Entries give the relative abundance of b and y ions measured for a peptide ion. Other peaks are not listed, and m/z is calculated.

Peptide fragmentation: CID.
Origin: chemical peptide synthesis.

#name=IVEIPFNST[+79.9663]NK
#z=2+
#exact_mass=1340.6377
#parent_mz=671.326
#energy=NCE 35
idx	Mass	Height (%)	Ion
1	213.160	11	b2
2	342.202	35	b3
3	395.660	1	y6++
4	442.170	1	y3
5	444.187	7	y7++
6	455.286	22	b4
7	500.729	2	y8++
8	529.202	2	y4
9	552.339	2	b5
10	565.250	5	y9++
11	614.784	6	y10++
12	643.245	8	y5
13	699.408	1	b6
14	790.313	5	y6
15	813.451	1	b7
16	887.366	100	y7
17	900.483	2	b8
18	1000.450	12	y8
19	1129.493	13	y9
20	1195.539	1	b10

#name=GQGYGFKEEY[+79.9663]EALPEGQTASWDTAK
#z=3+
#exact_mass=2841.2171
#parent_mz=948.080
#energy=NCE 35
idx	Mass	Height (%)	Ion
1	319.198	2	y3
2	434.225	4	y4
3	610.262	1	b6
4	620.304	5	y5
5	645.802	100	y12++
6	684.761	5	b11++
7	702.344	7	y13++
8	707.336	14	y6
9	720.279	24	b12++
10	738.357	3	b7
11	776.821	21	b13++
12	778.373	14	y7
13	825.348	3	b14++
14	867.400	2	b8
15	879.421	9	y8
16	889.869	4	b15++
17	918.380	3	b16++
18	982.409	5	b17++
19	996.442	2	b9
20	1007.479	4	y9
21	1032.933	6	b18++
22	1064.501	12	y10
23	1068.452	8	b19++
24	1111.968	3	b20++
25	1193.543	3	y11
26	1205.007	5	b21++
27	1290.596	58	y12
28	1313.045	2	b23++
29	1348.563	3	b24++
30	1368.514	2	b11
31	1403.680	1	y13
32	1439.552	4	b12
33	1552.636	27	b13

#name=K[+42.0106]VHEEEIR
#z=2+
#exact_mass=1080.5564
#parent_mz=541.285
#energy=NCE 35
idx	Mass	Height (%)	Ion
1	175.119	8	y1
2	270.181	10	b2
3	288.203	65	y2
4	397.688	4	b6++
5	407.240	100	b3
6	417.246	11	y3
7	454.230	5	b7++
8	456.233	7	y7++
9	536.283	4	b4
10	546.288	9	y4
11	665.325	9	b5
12	675.331	30	y5
13	794.368	62	b6
14	812.390	73	y6
15	907.452	12	b7
16	911.458	5	y7

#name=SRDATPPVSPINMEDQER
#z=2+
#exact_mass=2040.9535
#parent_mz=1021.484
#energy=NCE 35
idx	Mass	Height (%)	Ion
1	359.167	17	b3
2	430.204	3	b4
3	432.220	53	y3
4	504.759	2	b10++
5	531.252	16	b5
6	547.247	16	y4
7	609.775	1	y10++
8	659.309	1	y11++
9	676.290	2	y5
10	683.843	1	b13++
11	707.835	1	y12++
12	748.364	1	b14++
13	756.362	41	y13++
14	806.885	2	y14++
15	807.330	10	y6
16	824.426	15	b8
17	842.404	2	y15++
18	911.458	12	b9
19	921.373	7	y7
20	934.428	1	b17++
21	977.968	6	y17++
22	1121.595	6	b11
23	1131.510	26	y9
24	1218.542	21	y10
25	1235.638	8	b12
26	1317.610	4	y11
27	1366.678	4	b13
28	1414.663	9	y12
29	1495.721	25	b14
30	1511.716	54	y13
31	1610.748	100	b15
32	1612.764	11	y14
33	1683.801	32	y15
34	1738.807	2	b16
35	1798.828	11	y16
36	1867.849	17	b17

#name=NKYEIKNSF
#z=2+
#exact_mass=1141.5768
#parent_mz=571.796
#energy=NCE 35
idx	Mass	Height (%)	Ion
1	243.145	18	b2
2	253.118	9	y2
3	304.674	2	y5++
4	324.671	1	b5++
5	367.161	6	y3
6	369.195	4	y6++
7	388.719	8	b6++
8	406.208	29	b3
9	445.740	4	b7++
10	450.727	2	y7++
11	489.256	13	b8++
12	495.256	31	y4
13	514.774	16	y8++
14	535.251	26	b4
15	608.340	37	y5
16	648.335	29	b5
17	737.383	41	y6
18	776.430	18	b6
19	890.473	4	b7
20	900.446	100	y7
21	977.505	3	b8

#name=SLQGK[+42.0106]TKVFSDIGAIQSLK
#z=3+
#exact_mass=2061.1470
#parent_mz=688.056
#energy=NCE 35
idx	Mass	Height (%)	Ion
1	201.123	1	b2
2	260.197	2	y2
3	329.182	3	b3
4	347.229	9	y3
5	386.203	1	b4
6	393.229	3	b7++
7	415.261	5	y8++
8	442.764	7	b8++
9	472.774	1	y9++
10	475.287	11	y4
11	516.290	15	y10++
12	556.309	6	b5
13	559.814	5	b10++
14	588.372	17	y5
15	589.824	14	y11++
16	617.327	27	b11++
17	639.359	6	y12++
18	657.357	7	b6
19	659.409	34	y6
20	673.869	34	b12++
21	702.380	8	b13++
22	703.406	4	y13++
23	716.430	100	y7
24	737.899	19	b14++
25	753.930	7	y14++
26	785.452	12	b7
27	794.441	15	b15++
28	829.514	11	y8
29	838.983	2	y15++
30	858.470	26	b16++
31	867.493	24	y16++
32	884.520	19	b8
33	901.986	6	b17++
34	931.523	9	y17++
35	944.541	9	y9
36	958.528	14	b18++
37	988.065	1	y18++
38	1031.573	15	y10
39	1118.620	2	b10
40	1178.642	7	y11
41	1233.647	4	b11
42	1277.710	2	y12
43	1346.731	1	b12

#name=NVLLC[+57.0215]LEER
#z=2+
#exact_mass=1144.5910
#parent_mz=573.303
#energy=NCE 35
idx	Mass	Height (%)	Ion
1	175.119	1	y1
2	214.119	21	b2
3	304.162	7	y2
4	327.203	35	b3
5	433.204	9	y3
6	440.287	18	b4
7	466.747	13	y7++
8	516.281	4	y8++
9	546.288	9	y4
10	600.317	4	b5
11	706.319	54	y5
12	713.401	5	b6
13	819.403	58	y6
14	842.444	6	b7
15	932.487	100	y7
16	971.487	3	b8

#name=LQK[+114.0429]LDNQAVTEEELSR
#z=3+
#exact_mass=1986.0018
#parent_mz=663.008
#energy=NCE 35
idx	Mass	Height (%)	Ion
1	242.150	6	b2
2	262.151	10	y2
3	299.190	1	b4++
4	317.164	2	y5++
5	356.703	3	b5++
6	375.235	7	y3
7	413.725	2	b6++
8	432.209	8	y7++
9	477.754	10	b7++
10	481.743	10	y8++
11	484.288	9	b3
12	504.278	31	y4
13	513.272	21	b8++
14	517.262	3	y9++
15	562.807	33	b9++
16	581.291	3	y10++
17	597.372	8	b4
18	613.330	15	b10++
19	633.320	26	y5
20	638.312	6	y11++
21	677.852	8	b11++
22	695.826	3	y12++
23	712.399	6	b5
24	742.373	10	b12++
25	752.368	4	y13++
26	762.363	26	y6
27	806.894	9	b13++
28	826.442	3	b6
29	863.411	100	y7
30	873.437	17	y14++
31	906.952	8	b15++
32	937.466	3	y15++
33	954.500	3	b7
34	962.479	29	y8
35	1025.537	7	b8
36	1033.516	9	y9
37	1124.606	5	b9

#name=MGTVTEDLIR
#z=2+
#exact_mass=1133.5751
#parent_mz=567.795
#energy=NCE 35
idx	Mass	Height (%)	Ion
1	175.119	8	y1
2	189.069	3	b2
3	288.203	11	y2
4	290.117	14	b3
5	373.706	3	y6++
6	389.185	11	b4
7	401.287	6	y3
8	473.764	19	y8++
9	490.233	8	b5
10	502.275	11	y9++
11	516.314	17	y4
12	619.276	6	b6
13	645.357	28	y5
14	734.303	6	b7
15	746.404	100	y6
16	845.473	28	y7
17	847.387	6	b8
18	946.520	11	y8
19	960.471	11	b9
20	1003.542	17	y9

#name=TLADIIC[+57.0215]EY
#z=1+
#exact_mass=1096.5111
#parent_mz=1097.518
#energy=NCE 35
idx	Mass	Height (%)	Ion
1	401.203	9	b4
2	471.154	25	y3
3	514.287	34	b5
4	584.238	31	y4
5	627.371	57	b6
6	697.323	8	y5
7	787.402	32	b7
8	812.349	9	y6
9	883.387	17	y7
10	916.444	100	b8

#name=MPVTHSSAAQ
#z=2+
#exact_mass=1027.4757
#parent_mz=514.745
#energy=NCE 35
idx	Mass	Height (%)	Ion
1	147.076	10	y1
2	218.114	17	y2
3	229.101	2	b2
4	289.151	4	y3
5	328.169	12	b3
6	376.183	8	y4
7	400.698	5	y8++
8	406.192	3	b8++
9	429.217	3	b4
10	441.711	11	b9++
11	449.225	63	y9++
12	463.215	7	y5
13	566.276	8	b5
14	600.274	5	y6
15	653.308	4	b6
16	701.321	14	y7
17	740.340	9	b7
18	800.390	18	y8
19	811.377	29	b8
20	882.414	100	b9
21	897.442	28	y9

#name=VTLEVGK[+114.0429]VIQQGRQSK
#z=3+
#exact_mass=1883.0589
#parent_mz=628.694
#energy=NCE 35
idx	Mass	Height (%)	Ion
1	201.123	6	b2
2	314.207	1	b3
3	416.225	6	y7++
4	443.250	12	b4
5	472.767	7	y8++
6	518.305	4	y4
7	522.301	7	y9++
8	542.318	7	b5
9	575.326	4	y5
10	591.348	25	b10++
11	599.340	24	b6
12	643.370	8	y10++
13	655.377	1	b11++
14	671.881	75	y11++
15	683.888	1	b12++
16	703.385	2	y6
17	721.415	98	y12++
18	785.937	66	y13++
19	825.968	2	b14++
20	831.443	1	y7
21	841.478	2	b7
22	842.479	100	y14++
23	869.484	2	b15++
24	893.003	24	y15++